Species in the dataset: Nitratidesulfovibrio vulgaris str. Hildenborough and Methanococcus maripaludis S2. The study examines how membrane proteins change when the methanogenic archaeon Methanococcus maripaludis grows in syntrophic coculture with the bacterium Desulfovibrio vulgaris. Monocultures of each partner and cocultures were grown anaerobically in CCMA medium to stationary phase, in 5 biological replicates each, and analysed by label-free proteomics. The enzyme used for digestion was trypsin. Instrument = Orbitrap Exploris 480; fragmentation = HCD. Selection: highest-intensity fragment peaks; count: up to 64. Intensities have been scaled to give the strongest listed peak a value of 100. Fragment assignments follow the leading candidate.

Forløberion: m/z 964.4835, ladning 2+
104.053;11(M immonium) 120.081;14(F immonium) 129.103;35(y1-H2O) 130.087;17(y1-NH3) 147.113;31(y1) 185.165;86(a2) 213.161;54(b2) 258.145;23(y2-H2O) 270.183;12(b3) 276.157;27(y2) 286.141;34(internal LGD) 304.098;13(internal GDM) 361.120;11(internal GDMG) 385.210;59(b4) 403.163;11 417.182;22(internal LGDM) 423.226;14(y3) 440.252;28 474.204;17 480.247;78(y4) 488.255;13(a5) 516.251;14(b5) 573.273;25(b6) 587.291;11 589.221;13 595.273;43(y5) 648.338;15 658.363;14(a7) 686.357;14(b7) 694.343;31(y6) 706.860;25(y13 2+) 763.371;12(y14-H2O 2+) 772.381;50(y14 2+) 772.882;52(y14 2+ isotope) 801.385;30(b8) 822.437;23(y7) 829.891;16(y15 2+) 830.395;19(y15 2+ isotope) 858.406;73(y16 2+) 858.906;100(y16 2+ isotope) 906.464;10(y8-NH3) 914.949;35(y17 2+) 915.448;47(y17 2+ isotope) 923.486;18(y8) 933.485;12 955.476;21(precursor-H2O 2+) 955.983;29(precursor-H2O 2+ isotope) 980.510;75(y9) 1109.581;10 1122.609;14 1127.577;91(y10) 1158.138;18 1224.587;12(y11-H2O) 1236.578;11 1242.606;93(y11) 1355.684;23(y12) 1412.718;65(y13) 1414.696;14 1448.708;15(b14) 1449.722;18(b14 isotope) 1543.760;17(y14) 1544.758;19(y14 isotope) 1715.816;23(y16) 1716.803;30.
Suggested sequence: VLGDMGLDFGTKVDGFEK (confident, 99%)
PTMs: none
Elemental formula: C86H134N20O28S
Calculated mass: 1926.9397 Da
Error: +6.6 ppm
Backbone bonds with an ion: 17 of 17
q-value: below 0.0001
From protein: DNA-directed RNA polymerase subunit alpha (rpoA, Q72CF4)
Protein positions: 317-334
Taxon: Nitratidesulfovibrio vulgaris
Residues whose order the peaks leave open: none